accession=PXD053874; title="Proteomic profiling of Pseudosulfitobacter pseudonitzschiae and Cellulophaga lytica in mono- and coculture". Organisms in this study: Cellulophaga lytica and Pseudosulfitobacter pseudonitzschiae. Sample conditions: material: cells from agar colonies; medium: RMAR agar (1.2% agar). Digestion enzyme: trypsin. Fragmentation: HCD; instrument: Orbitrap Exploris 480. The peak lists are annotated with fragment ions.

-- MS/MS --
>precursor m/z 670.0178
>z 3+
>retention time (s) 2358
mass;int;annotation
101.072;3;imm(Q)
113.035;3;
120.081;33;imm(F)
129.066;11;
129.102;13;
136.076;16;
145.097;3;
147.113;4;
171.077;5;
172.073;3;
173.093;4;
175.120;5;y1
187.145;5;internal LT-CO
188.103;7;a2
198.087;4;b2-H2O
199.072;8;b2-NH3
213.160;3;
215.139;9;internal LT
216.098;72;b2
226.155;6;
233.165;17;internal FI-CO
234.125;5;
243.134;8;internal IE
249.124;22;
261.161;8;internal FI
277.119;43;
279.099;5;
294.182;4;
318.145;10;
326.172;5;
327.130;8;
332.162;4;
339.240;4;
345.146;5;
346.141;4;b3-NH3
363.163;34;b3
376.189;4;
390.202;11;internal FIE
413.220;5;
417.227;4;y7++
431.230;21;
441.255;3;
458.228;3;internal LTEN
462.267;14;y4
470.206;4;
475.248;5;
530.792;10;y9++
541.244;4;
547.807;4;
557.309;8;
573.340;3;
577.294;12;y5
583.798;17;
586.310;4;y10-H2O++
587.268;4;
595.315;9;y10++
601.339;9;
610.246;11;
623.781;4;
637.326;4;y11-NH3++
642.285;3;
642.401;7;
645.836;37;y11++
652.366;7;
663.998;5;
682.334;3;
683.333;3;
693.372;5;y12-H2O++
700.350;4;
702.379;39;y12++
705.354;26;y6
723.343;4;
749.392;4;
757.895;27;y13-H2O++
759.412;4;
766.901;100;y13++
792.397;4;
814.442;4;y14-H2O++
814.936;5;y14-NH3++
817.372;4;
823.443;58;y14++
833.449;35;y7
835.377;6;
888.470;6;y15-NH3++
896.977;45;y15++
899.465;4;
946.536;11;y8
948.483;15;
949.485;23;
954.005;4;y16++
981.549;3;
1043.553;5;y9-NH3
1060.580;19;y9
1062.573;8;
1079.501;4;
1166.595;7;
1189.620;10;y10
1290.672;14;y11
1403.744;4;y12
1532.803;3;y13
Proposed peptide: TNFIELTENIKQDVTSR
Confidence: secure, 99%
Next best: none in contention
Molecular formula: C86H142N24O31 | Intensity explained: 64% | Cleavages seen: 14 of 16 | Source protein: Phosphohexomutase (Celly_0511, F0RA17) | Species: Cellulophaga lytica | Measured neutral mass: 2007.032 Da | Order taken from the database: V14-S16